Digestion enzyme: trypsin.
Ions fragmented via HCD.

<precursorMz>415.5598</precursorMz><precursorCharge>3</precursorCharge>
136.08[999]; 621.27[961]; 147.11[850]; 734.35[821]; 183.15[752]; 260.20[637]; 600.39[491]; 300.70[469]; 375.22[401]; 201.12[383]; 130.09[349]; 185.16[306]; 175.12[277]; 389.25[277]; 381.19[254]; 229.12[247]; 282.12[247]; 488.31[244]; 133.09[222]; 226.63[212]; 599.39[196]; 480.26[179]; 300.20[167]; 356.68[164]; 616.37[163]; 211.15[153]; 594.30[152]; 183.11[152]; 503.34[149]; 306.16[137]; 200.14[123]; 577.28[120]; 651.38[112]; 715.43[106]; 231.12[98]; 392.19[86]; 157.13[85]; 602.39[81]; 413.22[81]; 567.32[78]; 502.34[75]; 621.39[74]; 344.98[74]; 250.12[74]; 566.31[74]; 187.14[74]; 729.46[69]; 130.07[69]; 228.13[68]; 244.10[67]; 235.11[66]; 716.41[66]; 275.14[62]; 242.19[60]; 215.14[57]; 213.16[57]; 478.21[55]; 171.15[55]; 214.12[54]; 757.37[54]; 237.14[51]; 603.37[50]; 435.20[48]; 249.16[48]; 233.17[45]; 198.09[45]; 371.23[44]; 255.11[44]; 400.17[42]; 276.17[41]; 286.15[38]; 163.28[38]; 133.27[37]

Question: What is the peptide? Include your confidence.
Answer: GSHVVNYIDIK
Conf.: 99%
Other contenders: -

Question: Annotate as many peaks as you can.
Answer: 130.09 [y1-NH3], 136.08 [imm Y], 147.11 [y1], 242.19 [y2-H2O], 260.20 [y2], 282.12 [b3], 375.22 [y3], 381.19 [b4], 480.26 [b5], 488.31 [y4], 566.31 [a6], 577.28 [b6-NH3], 594.30 [b6], 651.38 [y5], 757.37 [b7]

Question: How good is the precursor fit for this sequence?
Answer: Referenced to the computed m/z of 415.5593, the error is +1.2 ppm.